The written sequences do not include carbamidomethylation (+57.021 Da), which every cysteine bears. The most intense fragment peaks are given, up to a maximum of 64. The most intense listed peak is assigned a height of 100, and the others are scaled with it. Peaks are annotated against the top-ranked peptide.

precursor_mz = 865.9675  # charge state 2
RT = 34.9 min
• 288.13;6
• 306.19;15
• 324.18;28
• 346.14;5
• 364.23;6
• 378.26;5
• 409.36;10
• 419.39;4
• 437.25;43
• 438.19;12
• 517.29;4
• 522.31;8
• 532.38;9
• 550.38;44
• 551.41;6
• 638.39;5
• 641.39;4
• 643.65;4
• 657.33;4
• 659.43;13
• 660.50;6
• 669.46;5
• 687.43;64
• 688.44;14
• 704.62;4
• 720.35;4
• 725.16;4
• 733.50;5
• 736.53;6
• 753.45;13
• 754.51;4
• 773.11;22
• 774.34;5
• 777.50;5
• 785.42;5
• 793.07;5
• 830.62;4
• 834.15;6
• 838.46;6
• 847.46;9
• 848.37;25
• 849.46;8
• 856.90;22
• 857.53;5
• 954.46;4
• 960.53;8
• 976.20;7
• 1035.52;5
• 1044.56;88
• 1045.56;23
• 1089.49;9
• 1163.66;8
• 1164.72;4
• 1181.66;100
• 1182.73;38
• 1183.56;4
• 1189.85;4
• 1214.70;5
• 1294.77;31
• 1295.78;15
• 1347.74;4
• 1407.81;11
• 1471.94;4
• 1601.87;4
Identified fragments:
ion	m/z
y(4)	517.29
y(6) +ME	777.50
y(7) +A	848.37
y(9) +PV	1044.56
y(10) +H	1181.66
y(11) +I	1294.77
y(12) +L	1407.81
y(12)++	704.62
y(13)++ +H	773.11
b(3) +SVH	324.18
b(4) +L	437.25
b(5) +I	550.38
b(6) +H	687.43
b(9) +PVA	954.46
b(11) +ME	1214.70
y(10)-H2O	1163.66
b(3)-H2O	306.19
b(4)-H2O	419.39
b(5)-H2O	532.38
b(6)-H2O	669.46
a(4)	409.36
a(5)	522.31
a(6)	659.43
parent-H2O++	856.90
b(4) iso1	438.19
b(5) iso1	551.41
b(6) iso1	688.44
y(7) iso1	849.46
y(9) iso1	1045.56
y(10)-H2O iso1	1164.72
y(10) iso1	1182.73
y(11) iso1	1295.78
Top candidate: SVHLIHPVAMEEQLK - 0.99
Modified residues: none
Elemental formula: C77H127N21O22S
Monoisotopic mass: 1729.9185 Da
Mass error: +1.1 ppm
Protein: Elongation factor Tu (tuf, U1G9Y4)
Position in protein: 363-377
Precursor neutral mass: 1729.920 Da
Cleavage: one end was not made by the enzyme

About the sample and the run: The specimen is from Cutibacterium granulosum DSM 20700. The digesting enzyme was trypsin. MS2 spectra: CID, acquired on Orbitrap Fusion Lumos. Expect fragment mass errors of up to 0.5 m/z.